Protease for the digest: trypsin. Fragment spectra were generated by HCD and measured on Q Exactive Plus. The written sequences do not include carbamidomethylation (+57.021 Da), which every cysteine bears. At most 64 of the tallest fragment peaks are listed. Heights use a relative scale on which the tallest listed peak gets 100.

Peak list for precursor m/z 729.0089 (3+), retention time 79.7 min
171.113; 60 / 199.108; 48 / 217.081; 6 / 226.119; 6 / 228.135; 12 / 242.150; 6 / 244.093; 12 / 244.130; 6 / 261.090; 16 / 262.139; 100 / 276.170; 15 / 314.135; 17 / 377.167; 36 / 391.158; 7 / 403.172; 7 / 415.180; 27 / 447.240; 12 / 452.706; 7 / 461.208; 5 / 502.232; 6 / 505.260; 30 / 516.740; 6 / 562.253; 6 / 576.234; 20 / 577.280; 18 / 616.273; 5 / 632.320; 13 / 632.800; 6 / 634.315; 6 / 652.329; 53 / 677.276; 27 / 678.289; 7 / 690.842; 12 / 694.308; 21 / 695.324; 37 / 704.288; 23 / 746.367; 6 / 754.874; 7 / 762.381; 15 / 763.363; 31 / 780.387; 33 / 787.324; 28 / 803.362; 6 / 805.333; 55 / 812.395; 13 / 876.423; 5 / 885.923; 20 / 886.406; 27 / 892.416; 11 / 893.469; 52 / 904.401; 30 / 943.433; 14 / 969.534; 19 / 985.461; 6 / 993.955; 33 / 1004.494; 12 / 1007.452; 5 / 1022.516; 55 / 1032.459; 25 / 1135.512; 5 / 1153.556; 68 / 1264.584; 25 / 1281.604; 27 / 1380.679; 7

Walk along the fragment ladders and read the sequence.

For precursor m/z 729.0089 and charge 3+: neutral mass 2184.005 Da.

The y ladder begins at 19.018 (water plus a proton) and is read from the C-terminus:
y2 262.139: +243.121 = a gap, perhaps D + K, or R + S
y3 377.167: +115.028 = D
y4 505.260: +128.093 = K
y5 652.329: +147.069 = F
y6 780.387: +128.058 = Q
y7 893.469: +113.082 = L/I
y8 1022.516: +129.047 = E
y9 1153.556: +131.040 = M
y10 1281.604: +128.048 = Q
y11 1380.679: +99.075 = V
Gap from the last y ion to MH+: 804.33 = an unassigned stretch

b series read N-terminus first; origin at a proton (1.007):
b2 199.108: +198.101 = a gap, perhaps P + T
b4 415.180: +216.072 = a gap, perhaps D + T, or E + S
b5 562.253: +147.073 = F
b6 677.276: +115.023 = D
b7 805.333: +128.057 = Q
b8 904.401: +99.068 = V
b9 1032.459: +128.058 = Q

These steps get as far as <gap 198.101><gap 216.072>FDQVQMELQFKD<gap 243.121>, leaving the gaps open. Leu and Ile weigh the same, so both are written L.

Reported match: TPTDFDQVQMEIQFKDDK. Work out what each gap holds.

198.101 = TP (calculated 198.100)
216.072 = TD (calculated 216.075)
243.121 = DK (calculated 243.122)
The peptide's calculated mass is 2184.004 Da.

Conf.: good
Close rivals: PTTDFDQVQMEIQFKDDK (speculative)
What each peak is, taking the likeliest candidate:
ion	m/z
a2	171.113
b2	199.108
int. TD	217.081
int. QV	228.135
int. IQ	242.150
int. DQ	244.093
y2-18	244.130
int. ME	261.090
y2	262.139
int. FK	276.170
int. PTD	314.135
y3	377.167
int. FDQ	391.158
b4	415.180
y7(2+)	447.240
int. QMEI	502.232
y4	505.260
b5	562.253
y9(2+)	577.280
y10-17(2+)	632.800
y5-18	634.315
y5	652.329
b6	677.276
y11(2+)	690.842
y17(3+)	695.324
int. PTDFDQ	704.288
y12-17(2+)	746.367
y12(2+)	754.874
y6-18	762.381
y6-17	763.363
y6	780.387
b7-18	787.324
b7	805.333
y13(2+)	812.395
y14(2+)	885.923
y7	893.469
b8	904.401
y15(2+)	943.433
y16(2+)	993.955
y8-18	1004.494
y8	1022.516
b9	1032.459
y9	1153.556
y10-17	1264.584
y10	1281.604
y11	1380.679